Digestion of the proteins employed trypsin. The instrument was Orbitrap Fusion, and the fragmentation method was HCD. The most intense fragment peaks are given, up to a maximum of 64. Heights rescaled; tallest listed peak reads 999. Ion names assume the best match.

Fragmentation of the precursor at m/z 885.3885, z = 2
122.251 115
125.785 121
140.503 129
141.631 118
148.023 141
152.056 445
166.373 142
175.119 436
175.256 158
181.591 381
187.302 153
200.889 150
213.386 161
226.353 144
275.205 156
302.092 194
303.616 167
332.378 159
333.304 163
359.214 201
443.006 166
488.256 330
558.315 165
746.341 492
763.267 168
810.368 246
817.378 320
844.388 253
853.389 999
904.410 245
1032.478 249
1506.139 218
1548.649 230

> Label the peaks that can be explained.
y1 +R 175.119
b1 +[TMT6plex]-E 359.214
b2 +E 488.256
b4 +EE 746.341
b5 +A 817.378
b6 +S 904.410
b7 +Q 1032.478
parent-CH4SO^2+ 853.389

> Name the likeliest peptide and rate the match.
[TMT6plex]-EEEEASQEEM[Oxidation]ASR
Certainty: very high

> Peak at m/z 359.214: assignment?
You are looking at b1 at m/z 359.214, which corresponds to the first residue (E), charge 1+.

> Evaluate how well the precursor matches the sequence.
m/z calculated: 885.3885. Resulting error: 0.0 ppm.

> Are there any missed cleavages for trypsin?
The peptide contains none.